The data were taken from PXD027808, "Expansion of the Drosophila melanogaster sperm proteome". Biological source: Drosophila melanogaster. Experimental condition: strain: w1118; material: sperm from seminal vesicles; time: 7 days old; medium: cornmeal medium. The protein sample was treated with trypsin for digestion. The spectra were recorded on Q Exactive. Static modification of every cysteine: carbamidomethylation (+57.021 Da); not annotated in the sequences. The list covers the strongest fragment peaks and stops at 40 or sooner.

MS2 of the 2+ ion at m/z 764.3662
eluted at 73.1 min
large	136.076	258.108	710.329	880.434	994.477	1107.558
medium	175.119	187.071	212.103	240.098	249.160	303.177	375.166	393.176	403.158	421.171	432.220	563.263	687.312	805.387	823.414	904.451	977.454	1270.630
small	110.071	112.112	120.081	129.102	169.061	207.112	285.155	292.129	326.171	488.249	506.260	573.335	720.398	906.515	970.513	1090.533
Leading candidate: EGAYINGLFMEGAR [almost certain, 99%]
PTMs: none
Theoretical neutral mass: 1526.7188 Da
Bond coverage: 11 of 13
Source protein: Male fertility factor kl5 (kl-5, Q5LJN5)
Position in protein: 4467-4480
Observed mass: 1526.718 Da
What each peak is: {"imm F": 120.08, "imm Y": 136.08, "b2-H2O": 169.06, "y1": 175.12, "b2": 187.07, "b3-H2O": 240.10, "b3": 258.11, "internal ING": 285.16, "internal GAY": 292.13, "y3": 303.18, "a4": 393.18, "b4-H2O": 403.16, "b4": 421.17, "y4": 432.22, "y5": 563.26, "b7-H2O": 687.31, "y6": 710.33, "y7": 823.41, "y8": 880.43, "y9-NH3": 977.45, "y9": 994.48, "y10-NH3": 1090.53, "y10": 1107.56, "y11": 1270.63}